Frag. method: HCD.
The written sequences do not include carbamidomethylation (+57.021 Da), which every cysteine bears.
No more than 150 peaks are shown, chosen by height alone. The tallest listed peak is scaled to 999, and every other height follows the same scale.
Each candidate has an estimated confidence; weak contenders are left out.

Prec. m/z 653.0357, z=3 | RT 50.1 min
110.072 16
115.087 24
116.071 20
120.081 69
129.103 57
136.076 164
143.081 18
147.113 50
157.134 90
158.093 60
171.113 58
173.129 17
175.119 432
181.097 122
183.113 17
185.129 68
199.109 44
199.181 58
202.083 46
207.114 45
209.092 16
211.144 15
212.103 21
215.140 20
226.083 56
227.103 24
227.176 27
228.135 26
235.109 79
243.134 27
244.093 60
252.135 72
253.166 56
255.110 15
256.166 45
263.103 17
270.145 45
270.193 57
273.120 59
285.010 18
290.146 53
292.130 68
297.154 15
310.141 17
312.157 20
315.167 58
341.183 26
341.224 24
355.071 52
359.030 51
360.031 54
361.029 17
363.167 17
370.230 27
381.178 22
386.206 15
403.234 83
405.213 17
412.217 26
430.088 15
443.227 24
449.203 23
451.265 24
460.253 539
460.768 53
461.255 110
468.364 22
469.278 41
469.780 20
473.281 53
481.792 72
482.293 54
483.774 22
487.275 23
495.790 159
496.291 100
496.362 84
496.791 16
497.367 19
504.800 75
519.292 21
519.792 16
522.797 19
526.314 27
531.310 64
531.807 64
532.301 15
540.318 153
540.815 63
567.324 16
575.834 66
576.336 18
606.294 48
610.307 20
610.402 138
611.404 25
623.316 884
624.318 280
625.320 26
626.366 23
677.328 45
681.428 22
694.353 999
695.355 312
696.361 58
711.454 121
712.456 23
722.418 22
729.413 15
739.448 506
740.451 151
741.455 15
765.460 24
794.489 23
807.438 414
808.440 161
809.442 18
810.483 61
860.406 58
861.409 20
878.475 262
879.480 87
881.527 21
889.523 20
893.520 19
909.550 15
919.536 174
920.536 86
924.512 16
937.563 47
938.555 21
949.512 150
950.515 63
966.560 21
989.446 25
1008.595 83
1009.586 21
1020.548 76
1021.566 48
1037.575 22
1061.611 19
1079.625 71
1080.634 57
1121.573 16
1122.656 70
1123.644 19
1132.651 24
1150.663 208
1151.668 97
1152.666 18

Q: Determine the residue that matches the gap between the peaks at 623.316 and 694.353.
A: Between the peaks lies a gap of 71.037, matching alanine (A), for which the residue mass is 71.037.

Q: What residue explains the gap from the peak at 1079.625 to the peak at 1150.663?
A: The peaks are 71.038 apart, matching alanine (A) with residue mass 71.037.

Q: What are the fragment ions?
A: 175.119 -> y1; 290.146 -> y2; 403.234 -> y3; 460.253 -> y4; 623.316 -> y5; 694.353 -> y6; 807.438 -> y7; 878.475 -> y8; 949.512 -> y9; 1020.548 -> y10; 270.193 -> b2; 496.362 -> b4; 610.402 -> b5; 739.448 -> b6; 370.230 -> b6++; 469.278 -> b8++; 1008.595 -> b9; 504.800 -> b9++; 1079.625 -> b10; 540.318 -> b10++; 1150.663 -> b11; 575.834 -> b11++; 158.093 -> y1-NH3; 273.120 -> y2-NH3; 386.206 -> y3-NH3; 443.227 -> y4-NH3; 606.294 -> y5-NH3; 677.328 -> y6-NH3; 253.166 -> b2-NH3; 722.418 -> b6-NH3; 919.536 -> b8-H2O; 460.768 -> b8-NH3++; 495.790 -> b9-H2O++; 1061.611 -> b10-H2O; 531.310 -> b10-H2O++; 531.807 -> b10-NH3++; 1132.651 -> b11-H2O; 567.324 -> b11-NH3++; 468.364 -> a4; 711.454 -> a6; 115.087 -> internal AA-CO; 143.081 -> internal AA; 157.134 -> internal AI-CO; 171.113 -> internal GL; 181.097 -> internal PT-H2O; 185.129 -> internal AI; 199.109 -> internal PT; 199.181 -> internal II-CO; 207.114 -> internal AY-CO; 209.092 -> internal EP-H2O; 226.083 -> internal NE-H2O; 227.103 -> internal EP; 227.176 -> internal II; 228.135 -> internal IN; 235.109 -> internal AY; 244.093 -> internal NE; 252.135 -> internal PTA-H2O; 256.166 -> internal AAI; 270.145 -> internal PTA; 292.130 -> internal AYG; 315.167 -> internal TAAA; 341.183 -> internal PTAA; 405.213 -> internal IAYG; 412.217 -> internal PTAAA; 449.203 -> internal YGLD; 136.076 -> immonium Y; 461.255 -> y4 13C; 469.780 -> b8++ 13C; 496.291 -> b9-H2O++ 13C; 496.791 -> b9-H2O++ 13C2; 497.367 -> b4 13C; 540.815 -> b10++ 13C; 576.336 -> b11++ 13C; 611.404 -> b5 13C; 624.318 -> y5 13C; 625.320 -> y5 13C2; 695.355 -> y6 13C; 696.361 -> y6 13C2; 712.456 -> a6 13C; 740.451 -> b6 13C; 741.455 -> b6 13C2; 808.440 -> y7 13C; 809.442 -> y7 13C2; 879.480 -> y8 13C; 920.536 -> b8-H2O 13C; 950.515 -> y9 13C; 1080.634 -> b10 13C; 1151.668 -> b11 13C; 1152.666 -> b11 13C2

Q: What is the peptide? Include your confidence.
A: LRIINEPTAAAIAYGLDR (99%)

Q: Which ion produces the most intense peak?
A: At m/z 694.353: y6, corresponding to the last 6 residues (AYGLDR), charge 1+.